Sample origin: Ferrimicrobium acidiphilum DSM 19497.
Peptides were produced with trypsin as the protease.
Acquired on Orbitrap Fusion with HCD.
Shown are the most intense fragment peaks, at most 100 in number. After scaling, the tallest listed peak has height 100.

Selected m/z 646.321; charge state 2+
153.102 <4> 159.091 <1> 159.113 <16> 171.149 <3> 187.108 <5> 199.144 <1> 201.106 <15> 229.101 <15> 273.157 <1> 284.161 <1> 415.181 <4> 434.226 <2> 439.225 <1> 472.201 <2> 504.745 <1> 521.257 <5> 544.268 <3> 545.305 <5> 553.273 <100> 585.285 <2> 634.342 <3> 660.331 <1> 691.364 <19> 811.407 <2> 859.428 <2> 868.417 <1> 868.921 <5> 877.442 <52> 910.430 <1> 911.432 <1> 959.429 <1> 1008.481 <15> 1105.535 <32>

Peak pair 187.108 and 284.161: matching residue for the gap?
The two peaks differ by 97.053; this matches proline (P), residue mass 97.053.

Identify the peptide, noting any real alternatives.
SVPMWGLSGTEK
Estimated probability: 0.99

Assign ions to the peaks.
159.09 = imm. W, 159.11 = a2, 187.11 = b2, 201.11 = int. PM-CO, 229.10 = int. PM, 284.16 = b3, 415.18 = int. PMW, 434.23 = y4, 439.23 = y8²⁺, 472.20 = int. PMWG, 504.75 = y9²⁺, 521.26 = y5, 544.27 = y10-H2O²⁺, 553.27 = y10²⁺, 585.29 = int. PMWGL, 634.34 = y6, 691.36 = y7, 859.43 = y8-H2O, 877.44 = y8, 1008.48 = y9, 1105.54 = y10